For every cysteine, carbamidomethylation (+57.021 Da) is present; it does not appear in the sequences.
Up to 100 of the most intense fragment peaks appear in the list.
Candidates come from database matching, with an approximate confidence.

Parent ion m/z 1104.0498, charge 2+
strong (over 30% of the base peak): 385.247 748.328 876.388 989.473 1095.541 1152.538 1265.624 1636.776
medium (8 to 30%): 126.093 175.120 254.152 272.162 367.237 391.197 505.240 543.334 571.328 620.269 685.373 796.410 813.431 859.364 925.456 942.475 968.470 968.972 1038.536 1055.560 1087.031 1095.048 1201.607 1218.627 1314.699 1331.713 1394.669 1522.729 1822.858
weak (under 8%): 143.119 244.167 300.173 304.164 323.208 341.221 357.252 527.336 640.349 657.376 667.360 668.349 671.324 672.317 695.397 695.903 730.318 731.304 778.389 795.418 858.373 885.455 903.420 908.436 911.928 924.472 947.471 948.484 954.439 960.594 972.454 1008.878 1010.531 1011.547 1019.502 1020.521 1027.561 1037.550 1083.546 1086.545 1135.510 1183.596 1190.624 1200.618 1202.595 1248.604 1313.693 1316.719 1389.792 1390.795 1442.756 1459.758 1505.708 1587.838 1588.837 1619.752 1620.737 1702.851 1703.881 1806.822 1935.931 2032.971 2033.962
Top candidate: [Acetyl]-KTLWNQELYIQQDNSER - confident, 99%
Modified residues: acetylation on the N-terminus
Chemical formula: C96H147N27O33
Theoretical neutral mass: 2206.0655 Da
Precursor mass error: +8.9 ppm
Cleavages seen: 15 of 16
Source protein: G-patch domain and KOW motifs-containing protein (GPKOW, Q92917)
Residues: 315-331
Species: Homo sapiens
Explained peaks:
- a1, 143.119
- y1, 175.120
- a2, 244.167
- b2-18, 254.152
- b2, 272.162
- internal-LW, 300.173
- y2, 304.164
- a3, 357.252
- b3-18, 367.237
- b3, 385.247
- y3, 391.197
- y4, 505.240
- a4, 543.334
- b4, 571.328
- y5, 620.269
- a5, 657.376
- b5-18, 667.360
- b5-17, 668.349
- b5, 685.373
- y6-18, 730.318
- y6-17, 731.304
- y6, 748.328
- b6-18, 795.418
- b6-17, 796.410
- b6, 813.431
- y7-18, 858.373
- y7-17, 859.364
- y7, 876.388
- y14-17^2, 903.420
- y14^2, 911.928
- b7-18, 924.472
- b7-17, 925.456
- b7, 942.475
- y15^2, 968.470
- y15^2 iso1, 968.972
- y8-17, 972.454
- y8, 989.473
- a8, 1027.561
- b8-18, 1037.550
- b8-17, 1038.536
- b8, 1055.560
- parent-18^2, 1095.048
- parent-17^2, 1095.541
- y9-17, 1135.510
- y9, 1152.538
- a9, 1190.624
- b9-18, 1200.618
- b9-17, 1201.607
- b9, 1218.627
- y10-17, 1248.604
- y10, 1265.624
- b10-18, 1313.693
- b10, 1331.713
- y11, 1394.669
- b11-17, 1442.756
- b11, 1459.758
- y12-17, 1505.708
- y12, 1522.729
- b12, 1587.838
- b12 iso1, 1588.837
- y13-17, 1619.752
- y13, 1636.776
- b13, 1702.851
- y14, 1822.858
- y15, 1935.931
- b16, 2032.971
- b16 iso1, 2033.962

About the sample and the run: Sample organism: Homo sapiens. Proteins were subjected to digestion with trypsin. Fragmentation technique: HCD.